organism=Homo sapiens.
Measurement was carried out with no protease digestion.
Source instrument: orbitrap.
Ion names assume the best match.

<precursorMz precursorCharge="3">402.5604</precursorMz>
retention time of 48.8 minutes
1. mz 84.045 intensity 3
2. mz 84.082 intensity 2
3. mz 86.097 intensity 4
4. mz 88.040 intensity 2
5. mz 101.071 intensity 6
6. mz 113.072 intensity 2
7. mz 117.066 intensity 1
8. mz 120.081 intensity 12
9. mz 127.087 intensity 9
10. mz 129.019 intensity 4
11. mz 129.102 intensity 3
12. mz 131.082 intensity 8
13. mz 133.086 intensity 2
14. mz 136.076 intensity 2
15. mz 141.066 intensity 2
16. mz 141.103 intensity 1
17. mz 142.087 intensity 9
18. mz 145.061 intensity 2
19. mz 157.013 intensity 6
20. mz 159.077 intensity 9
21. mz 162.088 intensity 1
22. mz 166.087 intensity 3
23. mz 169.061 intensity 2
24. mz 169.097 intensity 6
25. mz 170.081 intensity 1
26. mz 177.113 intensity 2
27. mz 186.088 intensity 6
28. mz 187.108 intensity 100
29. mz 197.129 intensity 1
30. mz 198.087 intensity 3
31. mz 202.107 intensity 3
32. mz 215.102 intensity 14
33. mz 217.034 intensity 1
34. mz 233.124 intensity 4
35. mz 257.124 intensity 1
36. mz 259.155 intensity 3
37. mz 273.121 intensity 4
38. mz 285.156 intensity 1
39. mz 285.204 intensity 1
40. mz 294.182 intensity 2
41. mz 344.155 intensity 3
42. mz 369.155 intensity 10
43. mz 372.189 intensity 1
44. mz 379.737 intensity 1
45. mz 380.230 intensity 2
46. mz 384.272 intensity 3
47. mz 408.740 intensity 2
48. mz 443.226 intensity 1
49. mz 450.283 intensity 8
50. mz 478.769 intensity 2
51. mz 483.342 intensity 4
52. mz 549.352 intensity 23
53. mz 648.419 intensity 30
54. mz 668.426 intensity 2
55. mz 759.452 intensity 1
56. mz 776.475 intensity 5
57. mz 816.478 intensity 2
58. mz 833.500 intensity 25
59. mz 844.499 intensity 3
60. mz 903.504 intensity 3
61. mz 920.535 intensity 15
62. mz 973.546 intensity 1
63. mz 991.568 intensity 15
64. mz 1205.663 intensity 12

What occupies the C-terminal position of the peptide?
The residue is phenylalanine (F).

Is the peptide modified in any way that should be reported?
No, none.

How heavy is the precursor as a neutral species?
1204.659 Da, found by subtracting 1.00728 from the m/z and multiplying the difference by 3.

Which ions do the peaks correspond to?
y1 166.087
y2 294.182
y3 450.283
y4 549.352
y5 648.419
y6 776.475
y7 833.500
y8 920.535
y9 991.568
b2 215.102
y6-NH3 759.452
y6-NH3++ 380.230
y7-NH3 816.478
y7-NH3++ 408.740
y8-NH3 903.504
a1 88.040
a2 187.108
parent 1205.663
SG-CO internal 117.066
AS-CO internal 131.082
AS-H2O internal 141.066
SG internal 145.061
AS internal 159.077
GQ internal 186.088
SGQ internal 273.121
GQV internal 285.156
RK internal 285.204
ASGQ internal 344.155
SGQV internal 372.189
VRK internal 384.272
VVRK internal 483.342
Imm-Q-NH3 84.045
Imm-K-NH3 84.082
Imm-Q 101.071
Imm-F 120.081

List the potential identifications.
DVASGQVVRKF [very strong, 99%]

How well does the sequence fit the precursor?
The calculated m/z comes out at 402.5594, for an error of +2.4 ppm.

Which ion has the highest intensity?
The peak at m/z 187.108 comes from a2, that is, the first 2 residues (DV), charge 1+, minus CO.

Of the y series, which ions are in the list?
y1, y2, y3, y4, y5, y6, y7, y8 and y9.